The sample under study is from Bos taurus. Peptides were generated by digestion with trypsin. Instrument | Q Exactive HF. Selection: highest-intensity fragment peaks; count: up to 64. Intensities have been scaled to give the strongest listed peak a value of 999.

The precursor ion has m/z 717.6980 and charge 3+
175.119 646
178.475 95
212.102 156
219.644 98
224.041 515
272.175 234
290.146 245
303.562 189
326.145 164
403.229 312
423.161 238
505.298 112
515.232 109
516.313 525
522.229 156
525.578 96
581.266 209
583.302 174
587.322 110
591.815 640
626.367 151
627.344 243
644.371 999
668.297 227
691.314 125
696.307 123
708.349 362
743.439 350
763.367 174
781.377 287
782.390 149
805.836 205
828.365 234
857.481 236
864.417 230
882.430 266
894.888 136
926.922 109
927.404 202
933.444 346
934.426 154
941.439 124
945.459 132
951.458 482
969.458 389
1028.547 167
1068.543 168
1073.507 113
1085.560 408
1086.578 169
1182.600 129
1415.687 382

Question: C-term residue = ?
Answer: Residue: arginine (R).

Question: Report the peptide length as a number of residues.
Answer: Residue count: 21.

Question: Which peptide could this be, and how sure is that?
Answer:
* DSLGAHSITSPGGNNVQLIDR: 99%

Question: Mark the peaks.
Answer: 175.119 = y1 | 290.146 = y2 | 403.229 = y3 | 516.313 = y4 | 644.371 = y5 | 743.439 = y6 | 857.481 = y7 | 1028.547 = y9 | 1085.560 = y10 | 591.815 = y11^2 | 581.266 = b6 | 668.297 = b7 | 781.377 = b8 | 882.430 = b9 | 969.458 = b10 | 627.344 = y5-NH3 | 1068.543 = y10-NH3 | 583.302 = y11-NH3^2 | 763.367 = b8-H2O | 864.417 = b9-H2O | 951.458 = b10-H2O | 696.307 = b15-NH3^2 | 212.102 = int(PGG) | 326.145 = int(PGGN)

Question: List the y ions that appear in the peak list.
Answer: y1, y2, y3, y4, y5, y6, y7, y9, y10 and y11.